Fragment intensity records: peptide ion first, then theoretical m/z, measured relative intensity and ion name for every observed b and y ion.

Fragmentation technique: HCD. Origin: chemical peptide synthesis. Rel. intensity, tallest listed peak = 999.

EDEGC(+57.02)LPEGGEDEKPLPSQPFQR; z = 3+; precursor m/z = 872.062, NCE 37
[175.119, 103] "y1"; [245.077, 221] "b2"; [303.178, 19] "y2"
[374.119, 51] "b3"; [430.225, 34] "y7^2+"; [450.246, 10] "y3"
[535.293, 14] "y9^2+"; [547.299, 226] "y4"; [591.172, 20] "b5"
[599.341, 24] "y10^2+"; [663.862, 20] "y11^2+"; [675.357, 37] "y5"
[762.389, 61] "y6"; [842.918, 63] "y15^2+"; [859.442, 600] "y7"
[907.439, 39] "y16^2+"; [955.966, 195] "y17^2+"; [972.526, 71] "y8"
[1012.508, 11] "y18^2+"; [1069.579, 999] "y9"; [1197.674, 102] "y10"
[1326.716, 63] "y11"; [1441.743, 28] "y12"; [1570.786, 9] "y13"
[1627.807, 8] "y14"; [1684.829, 12] "y15"; [1910.924, 11] "y17"

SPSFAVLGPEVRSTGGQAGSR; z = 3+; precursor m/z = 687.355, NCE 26
[175.119, 54] "y1"; [185.092, 180] "b2"; [272.124, 86] "b3"
[419.193, 57] "b4"; [488.750, 13] "y10^2+"; [490.230, 134] "b5"
[538.284, 70] "y11^2+"; [575.290, 10] "y6"; [589.298, 141] "b6"
[632.311, 13] "y7"; [651.331, 240] "y13^2+"; [679.842, 999] "y14^2+"
[702.382, 91] "b7"; [736.384, 681] "y15^2+"; [759.404, 40] "b8"
[785.918, 365] "y16^2+"; [820.391, 18] "y9"; [821.437, 452] "y17^2+"
[894.971, 158] "y18^2+"; [938.487, 231] "y19^2+"

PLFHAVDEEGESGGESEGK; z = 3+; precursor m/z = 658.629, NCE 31
[147.113, 59] "y1"; [204.134, 230] "y2"; [211.144, 120] "b2"
[248.139, 31] "b4^2+"; [283.658, 44] "b5^2+"; [333.177, 77] "y3"
[358.213, 32] "b3"; [375.667, 126] "y8^2+"; [390.706, 267] "b7^2+"
[420.209, 307] "y4"; [455.227, 233] "b8^2+"; [495.271, 127] "b4"
[519.748, 256] "b9^2+"; [548.259, 232] "b10^2+"; [549.251, 120] "y5"
[566.309, 210] "b5"; [606.273, 258] "y6"; [612.780, 103] "b11^2+"
[656.296, 40] "b12^2+"; [663.294, 637] "y7"; [665.377, 203] "b6"
[750.326, 999] "y8"; [780.404, 155] "b7"; [879.369, 128] "y9"
[882.371, 36] "y17^2+"; [909.446, 263] "b8"; [936.391, 395] "y10"
[1038.489, 180] "b9"; [1065.433, 58] "y11"; [1095.510, 195] "b10"
[1224.553, 80] "b11"

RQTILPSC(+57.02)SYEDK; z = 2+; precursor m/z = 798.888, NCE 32
[147.113, 251] "y1"; [262.140, 501] "y2"; [285.167, 31] "b2"
[355.221, 19] "b6^2+"; [386.215, 42] "b3"; [391.182, 152] "y3"
[398.737, 24] "b7^2+"; [478.753, 10] "b8^2+"; [499.299, 204] "b4"
[522.269, 9] "b9^2+"; [554.246, 130] "y4"; [603.800, 6] "b10^2+"
[612.383, 999] "b5"; [641.278, 116] "y5"; [709.436, 26] "b6"
[796.468, 104] "b7"; [801.308, 59] "y6"; [888.340, 52] "y7"
[956.498, 91] "b8"; [985.393, 444] "y8"; [1043.530, 196] "b9"
[1098.477, 75] "y9"; [1206.594, 127] "b10"; [1211.561, 12] "y10"
[1312.609, 17] "y11"; [1335.636, 232] "b11"; [1440.667, 13] "y12"
[1450.663, 209] "b12"

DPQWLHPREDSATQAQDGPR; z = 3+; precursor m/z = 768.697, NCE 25
[175.119, 41] "y1"; [213.087, 33] "b2"; [329.193, 382] "y3"
[341.146, 164] "b3"; [444.220, 24] "y4"; [527.225, 201] "b4"
[572.279, 47] "y5"; [580.286, 60] "b9^2+"; [637.799, 97] "b10^2+"
[640.309, 207] "b5"; [643.316, 89] "y6"; [716.834, 57] "b12^2+"
[764.361, 999] "y14^2+"; [771.374, 87] "y7"; [777.368, 186] "b6"
[831.387, 36] "b14^2+"; [832.890, 956] "y15^2+"; [872.422, 83] "y8"
[889.432, 659] "y16^2+"; [930.935, 94] "b16^2+"; [943.459, 58] "y9"
[982.472, 688] "y17^2+"; [988.448, 136] "b17^2+"; [1016.959, 24] "b18^2+"
[1030.491, 130] "y10"; [1046.501, 188] "y18^2+"; [1274.561, 31] "y12"

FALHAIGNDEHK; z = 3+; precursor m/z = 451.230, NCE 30
[147.113, 999] "y1"; [207.111, 165] "y3^2+"; [219.113, 367] "b2"
[235.132, 91] "b4^2+"; [270.650, 147] "b5^2+"; [284.172, 366] "y2"
[413.214, 263] "y3"; [442.217, 105] "y8^2+"; [469.256, 401] "b4"
[510.746, 758] "y9^2+"; [528.241, 208] "y4"; [540.293, 444] "b5"
[567.289, 561] "y10^2+"; [602.807, 769] "y11^2+"; [603.289, 503] "b11^2+"
[642.284, 116] "y5"; [699.306, 600] "y6"; [812.390, 394] "y7"
[883.427, 532] "y8"

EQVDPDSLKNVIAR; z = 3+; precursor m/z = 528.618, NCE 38
[175.119, 688] "y1"; [246.156, 101] "y2"; [258.108, 205] "b2"
[350.727, 73] "y6^2+"; [359.240, 196] "y3"; [450.785, 184] "y8^2+"
[458.309, 100] "y4"; [508.298, 220] "y9^2+"; [556.825, 999] "y10^2+"
[572.352, 758] "y5"; [614.338, 95] "y11^2+"; [700.446, 587] "y6"
[813.531, 212] "y7"; [900.562, 195] "y8"; [1015.589, 276] "y9"

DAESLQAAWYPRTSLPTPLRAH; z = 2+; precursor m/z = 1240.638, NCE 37
[156.077, 999] "y1"; [187.071, 370] "b2"; [227.114, 382] "y2"
[316.114, 545] "b3"; [403.146, 732] "b4"; [516.230, 265] "b5"
[593.352, 373] "y5"; [644.289, 189] "b6"; [673.389, 302] "y12^2+"
[715.326, 452] "b7"; [786.363, 265] "b8"; [791.452, 543] "y7"
[847.960, 129] "y14^2+"; [883.478, 206] "y15^2+"; [904.536, 162] "y8"
[972.442, 133] "b9"; [991.568, 232] "y9"; [1083.084, 529] "y19^2+"
[1127.584, 437] "b20^2+"; [1163.103, 375] "b21^2+"; [1183.124, 976] "y21^2+"

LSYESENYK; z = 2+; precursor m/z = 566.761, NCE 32
[147.113, 88] "y1"; [201.123, 500] "b2"; [310.176, 152] "y2"
[364.187, 17] "b3"; [424.219, 256] "y3"; [466.703, 103] "y7^2+"
[493.229, 15] "b4"; [510.219, 5] "y8^2+"; [553.262, 110] "y4"
[640.294, 960] "y5"; [769.336, 754] "y6"; [823.347, 5] "b7"
[932.400, 999] "y7"; [1019.432, 988] "y8"